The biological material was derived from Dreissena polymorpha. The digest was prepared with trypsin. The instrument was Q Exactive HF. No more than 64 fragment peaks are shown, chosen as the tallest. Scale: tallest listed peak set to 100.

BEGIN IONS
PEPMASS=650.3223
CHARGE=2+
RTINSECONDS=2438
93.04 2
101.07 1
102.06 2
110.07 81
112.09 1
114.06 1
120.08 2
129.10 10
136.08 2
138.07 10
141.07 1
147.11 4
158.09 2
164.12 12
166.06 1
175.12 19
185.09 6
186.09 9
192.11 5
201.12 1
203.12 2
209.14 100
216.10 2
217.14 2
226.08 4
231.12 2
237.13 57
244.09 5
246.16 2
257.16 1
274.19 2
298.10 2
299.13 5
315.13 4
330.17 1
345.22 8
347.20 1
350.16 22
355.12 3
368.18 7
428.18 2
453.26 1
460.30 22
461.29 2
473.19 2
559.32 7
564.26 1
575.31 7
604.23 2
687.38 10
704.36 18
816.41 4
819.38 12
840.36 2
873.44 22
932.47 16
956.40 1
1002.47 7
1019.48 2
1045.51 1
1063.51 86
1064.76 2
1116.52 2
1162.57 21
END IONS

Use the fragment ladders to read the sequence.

Given a precursor m/z of 650.3223 and a charge of 2+, the neutral mass equals 1298.630 Da.

For the y series, read from the C-terminus and start from water plus a proton (19.018):
y1 175.12: +156.10 = R
y2 246.16: +71.04 = A
y3 347.20: +101.04 = T
y5 575.31: +228.11 = maybe D + L/I, or E + V, or M + P; order not shown
y6 704.36: +129.05 = E
y7 819.38: +115.02 = D
y8 932.47: +113.09 = L/I
y9 1063.51: +131.04 = M
y10 1162.57: +99.06 = V
End of the y ladder to MH+: 137.07 = H

Stepping through the b ions from the N-terminus, beginning from a proton (1.007):
b2 237.13: +236.12 = maybe H + V; order not shown
b3 368.18: +131.05 = M
b? 840.36: +472.18 = a gap, not read here

b 840.36 plus y 575.31 differs from the neutral mass plus two protons by 115.03 = D
b 840.36 plus y 347.20 differs from the neutral mass plus two protons by 113.08 = L/I

The assignment is HVMIDEDLTAR, and calculation gives its mass as 1298.629 Da. Telling L from I takes more than these masses.

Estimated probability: 99%
Assignments: 209.14 a2 | 1063.51 y9 | 110.07 imm. H | 237.13 b2 | 350.16 b3-H2O | 1162.57 y10 | 175.12 y1 | 704.36 y6 | 932.47 y8 | 819.38 y7 | 575.31 y5 | 368.18 b3 | 246.16 y2 | 158.09 y1-NH3 | 473.19 internal-IDED | 840.36 b7 | 102.06 imm. E | 231.12 internal-VM | 203.12 internal-VM-CO | 1045.51 y9-H2O | 112.09 imm. R-NH3 | 347.20 y3